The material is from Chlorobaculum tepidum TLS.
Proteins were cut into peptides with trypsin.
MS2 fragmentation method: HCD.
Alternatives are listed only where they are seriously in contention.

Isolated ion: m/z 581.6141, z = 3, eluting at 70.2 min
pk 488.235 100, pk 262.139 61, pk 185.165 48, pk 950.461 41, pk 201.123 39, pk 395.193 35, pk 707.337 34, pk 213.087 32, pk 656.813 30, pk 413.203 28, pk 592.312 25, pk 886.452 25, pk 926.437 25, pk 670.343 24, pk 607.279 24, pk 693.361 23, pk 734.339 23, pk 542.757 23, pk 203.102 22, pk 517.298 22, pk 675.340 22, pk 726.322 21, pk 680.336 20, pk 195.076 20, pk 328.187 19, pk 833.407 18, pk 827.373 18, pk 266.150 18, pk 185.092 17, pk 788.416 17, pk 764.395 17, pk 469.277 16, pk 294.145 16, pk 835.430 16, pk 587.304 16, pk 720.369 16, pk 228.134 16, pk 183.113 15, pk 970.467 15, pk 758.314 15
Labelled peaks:
m/z 262.139: y2+
m/z 488.235: y4+
m/z 587.304: y5+
m/z 734.339: y6+
m/z 833.407: y7+
m/z 970.467: y8+
m/z 542.757: y9++
m/z 607.279: y10++
m/z 656.813: y11++
m/z 707.337: y12++
m/z 670.343: y6-CH4SO+
m/z 675.340: y12-CH4SO++
m/z 213.087: b2-H2O+
m/z 413.203: b4-H2O+
m/z 203.102: a2+
m/z 183.113: int. TV-H2O
m/z 201.123: int. TV
Candidates, best first:
#1 ETVTVENHVM(ox)VPEDK: confident
Modifications: oxidation on M10
Chemical formula: C73H119N19O28S
Monoisotopic mass: 1741.8193 Da
Matched intensity: 51%
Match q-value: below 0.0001
Measured neutral mass: 1741.820 Da
Likely co-fragmented peptide: VLDAATGQM(ox)LK (2+), giving b3+ 328.187, y5+ 592.312, y6+ 693.361, y7+ 764.395, y8+ 835.430, y9+ 950.461